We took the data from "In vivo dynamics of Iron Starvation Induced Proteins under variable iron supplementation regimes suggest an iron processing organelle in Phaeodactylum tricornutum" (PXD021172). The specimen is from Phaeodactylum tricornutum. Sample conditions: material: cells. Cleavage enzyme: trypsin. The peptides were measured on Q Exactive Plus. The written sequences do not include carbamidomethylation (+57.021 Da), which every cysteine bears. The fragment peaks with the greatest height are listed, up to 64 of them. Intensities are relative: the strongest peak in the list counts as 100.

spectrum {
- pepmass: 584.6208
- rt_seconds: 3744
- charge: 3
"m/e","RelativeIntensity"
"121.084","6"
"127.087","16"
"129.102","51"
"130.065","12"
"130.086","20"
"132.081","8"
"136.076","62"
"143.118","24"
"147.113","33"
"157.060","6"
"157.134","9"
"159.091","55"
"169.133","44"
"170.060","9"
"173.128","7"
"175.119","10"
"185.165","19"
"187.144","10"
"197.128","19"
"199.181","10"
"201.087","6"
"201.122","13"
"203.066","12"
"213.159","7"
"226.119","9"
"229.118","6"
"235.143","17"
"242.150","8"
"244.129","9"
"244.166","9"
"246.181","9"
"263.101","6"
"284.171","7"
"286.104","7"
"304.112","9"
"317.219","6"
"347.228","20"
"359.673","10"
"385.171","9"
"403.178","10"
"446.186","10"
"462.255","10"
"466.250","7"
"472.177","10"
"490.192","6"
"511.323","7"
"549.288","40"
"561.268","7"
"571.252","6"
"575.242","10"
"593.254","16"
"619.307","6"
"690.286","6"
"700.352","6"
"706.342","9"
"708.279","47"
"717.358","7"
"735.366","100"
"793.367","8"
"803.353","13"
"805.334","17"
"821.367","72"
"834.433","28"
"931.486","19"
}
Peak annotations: 147.113 -> y1 +K | 246.181 -> y2 +V | 347.228 -> y3 +T | 462.255 -> y4 +D | 549.288 -> y5 +S | 735.366 -> y6 +W | 834.433 -> y7 +V | 931.486 -> y8 +P | 466.250 -> y8 2+ | 203.066 -> b2 +N(+0.98)S | 446.186 -> b4 +DK | 593.254 -> b5 +F | 708.279 -> b6 +D | 821.367 -> b7 +L | 129.102 -> y1-H2O | 130.086 -> y1-NH3 | 717.358 -> y6-H2O | 359.673 -> y6-NH3 2+ | 575.242 -> b5-H2O | 803.353 -> b7-H2O | 793.367 -> a7 | 169.133 -> internal PV-CO | 173.128 -> internal TV-CO | 197.128 -> internal PV | 201.122 -> internal TV | 229.118 -> internal DL | 244.129 -> internal DK | 263.101 -> internal FD | 286.104 -> internal SDT-H2O | 304.112 -> internal SDT | 490.192 -> internal WSDT | 159.091 -> immonium W
Top candidate: N(+0.98)SDKFDLPVWSDTVK
Estimated confidence: secure, 98%
Formula: C79H118N18O27
Monoisotopic mass: 1750.8414 Da
Precursor mass error: -0.5 ppm
Intensity explained: 67%
Bond coverage: 12 of 14
Protein's organism: Phaeodactylum tricornutum
Precursor neutral mass: 1750.841 Da